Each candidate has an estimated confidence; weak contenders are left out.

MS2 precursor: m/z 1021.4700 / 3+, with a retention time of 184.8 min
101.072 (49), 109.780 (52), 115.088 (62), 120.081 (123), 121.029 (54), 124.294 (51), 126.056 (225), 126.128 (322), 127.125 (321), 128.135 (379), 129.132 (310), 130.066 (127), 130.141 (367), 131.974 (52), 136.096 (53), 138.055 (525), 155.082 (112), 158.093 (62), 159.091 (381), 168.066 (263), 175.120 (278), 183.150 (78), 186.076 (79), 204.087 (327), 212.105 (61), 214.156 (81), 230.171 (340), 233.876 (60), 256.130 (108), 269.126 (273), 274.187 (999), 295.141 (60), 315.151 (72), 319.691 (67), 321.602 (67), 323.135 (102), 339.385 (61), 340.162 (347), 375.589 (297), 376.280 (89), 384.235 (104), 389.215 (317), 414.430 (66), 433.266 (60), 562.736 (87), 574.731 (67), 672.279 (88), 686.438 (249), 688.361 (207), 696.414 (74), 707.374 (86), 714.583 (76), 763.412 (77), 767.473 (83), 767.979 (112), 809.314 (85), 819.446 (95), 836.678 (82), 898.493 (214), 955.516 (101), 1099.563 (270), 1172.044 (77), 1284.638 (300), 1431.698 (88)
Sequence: [+43.0058]-QLGC[+57.0215]GWAMSAPGNAWFGQGSGPIALDDVR with an M+1 precursor
Estimated confidence: 45%
Other possibilities: [+43.0058]-QLGC[+57.0215]GWAMSAPGN[+0.9840]AWFGQGSGPIALDDVR [40%]; [+43.0058]-Q[+0.9840]LGC[+57.0215]GWAMSAPGNAWFGQGSGPIALDDVR [5%]
Organism: Homo sapiens
Neutral mass: 3061.388 Da (M+1 peak)
Fragment annotation (top candidate):
  175.120 y1
  274.187 y2
  389.215 y3
  688.361 y6
  898.493 y8
  955.516 y9
  1099.563 y11
  1284.638 y13
  1431.698 y14
  158.093 y1-NH3
  340.162 internal-APGN
  101.072 imm(Q)
  120.081 imm(F)
  159.091 imm(W)

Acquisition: The specimen is from Homo sapiens. Induced sputum cell-free supernatant, tryptic digest, TMT isobaric labelling of matched samples per set, LC-MS/MS on Q Exactive with fast and sensitive acquisition methods. Recorded for this sample: material: induced sputum supernatant. Enzymatic digestion was performed using trypsin. The data were collected using HCD fragmentation.